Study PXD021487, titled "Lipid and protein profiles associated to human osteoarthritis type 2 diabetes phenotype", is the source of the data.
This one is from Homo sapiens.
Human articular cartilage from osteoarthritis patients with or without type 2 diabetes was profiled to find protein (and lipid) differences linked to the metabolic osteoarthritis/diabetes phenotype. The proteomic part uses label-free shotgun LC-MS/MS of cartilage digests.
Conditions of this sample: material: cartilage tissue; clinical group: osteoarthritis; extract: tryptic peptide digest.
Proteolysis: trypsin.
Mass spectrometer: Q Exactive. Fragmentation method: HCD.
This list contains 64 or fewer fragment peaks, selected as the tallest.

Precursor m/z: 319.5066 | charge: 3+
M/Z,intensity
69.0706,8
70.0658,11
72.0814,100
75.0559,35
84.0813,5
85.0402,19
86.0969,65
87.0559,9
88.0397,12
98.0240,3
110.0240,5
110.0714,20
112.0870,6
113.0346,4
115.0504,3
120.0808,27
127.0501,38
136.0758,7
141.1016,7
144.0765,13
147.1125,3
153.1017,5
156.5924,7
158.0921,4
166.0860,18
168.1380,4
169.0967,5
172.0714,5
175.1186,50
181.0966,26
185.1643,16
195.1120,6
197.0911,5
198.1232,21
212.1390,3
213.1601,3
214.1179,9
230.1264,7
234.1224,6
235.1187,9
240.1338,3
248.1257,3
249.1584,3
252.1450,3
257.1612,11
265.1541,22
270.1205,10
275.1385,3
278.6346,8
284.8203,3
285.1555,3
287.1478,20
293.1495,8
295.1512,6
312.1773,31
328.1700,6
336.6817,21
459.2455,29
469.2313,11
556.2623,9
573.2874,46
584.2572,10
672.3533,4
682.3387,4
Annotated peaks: 175.1186 y1+, 312.1773 y2+, 156.5924 y2++, 459.2455 y3+, 230.1264 y3++, 573.2874 y4+, 287.1478 y4++, 672.3533 y5+, 336.6817 y5++, 172.0714 b2+, 285.1555 b3+, 158.0921 y1-NH3+, 295.1512 y2-NH3+, 556.2623 y4-NH3+, 278.6346 y4-NH3++, 328.1700 y5-NH3++, 144.0765 a2+, 257.1612 a3+, 185.1643 LV-CO internal, 213.1601 LV internal, 214.1179 VN internal, 72.0814 V immonium, 86.0969 L/I immonium, 87.0559 N immonium, 110.0714 H immonium, 112.0870 R-NH3 immonium, 120.0808 F immonium
Likeliest peptide: GNLVNFHR (99%)
PTMs: none
Monoisotopic mass: 955.4988 Da
Precursor mass error: -0.9 ppm
Explained intensity: 60%
Bond coverage: 6 of 7
Protein: Phospholipase A2, membrane associated (PLA2G2A, P14555)
Position in protein: 20-27
Organism: Homo sapiens
Observed mass: 955.498 Da